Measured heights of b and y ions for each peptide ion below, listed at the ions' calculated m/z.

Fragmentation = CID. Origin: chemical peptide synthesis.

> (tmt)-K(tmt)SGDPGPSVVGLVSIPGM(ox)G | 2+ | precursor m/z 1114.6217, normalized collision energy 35
377.149 17 y4
490.233 3 y5
587.428 4 b1
642.372 5 b9^2
720.417 21 b11^2
776.959 24 b12^2
826.493 33 b13^2
846.439 100 y9
870.009 18 b14^2
926.551 10 b15^2
975.077 1 b16^2
1000.583 4 b6
1003.588 4 b17^2
1044.576 1 y11
1077.106 5 b18^2
1283.736 6 b9
1382.735 29 y15
1439.826 3 b11
1552.910 6 b12
1651.978 12 b13
1739.010 4 b14
1852.094 23 b15

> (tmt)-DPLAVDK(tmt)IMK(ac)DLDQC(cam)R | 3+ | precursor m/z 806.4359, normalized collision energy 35
335.150 1 y2
345.197 31 b1
346.163 4 y5^2
442.250 2 b2
463.208 47 y3
488.729 2 y7^2
554.250 2 y8^2
555.334 5 b3
578.235 4 y4
599.366 15 b7^2
610.792 3 y9^2
626.371 11 b4
655.908 22 b8^2
691.319 49 y5
721.428 18 b9^2
725.440 9 b5
789.421 68 y10^2
840.466 35 b6
846.934 7 y11^2
863.994 83 b11^2
896.468 7 y12^2
920.536 8 b12^2
931.987 5 y13^2
976.452 8 y7
978.050 100 b13^2
988.529 9 y14^2
1037.055 98 y15^2
1042.079 10 b14^2
1107.492 9 y8
1122.094 11 b15^2
1220.576 5 y9
1310.808 2 b8
1611.954 4 b10

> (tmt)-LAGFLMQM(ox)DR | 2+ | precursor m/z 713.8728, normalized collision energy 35
343.254 100 b1
414.291 100 b2
1084.491 100 y9
1252.627 100 b9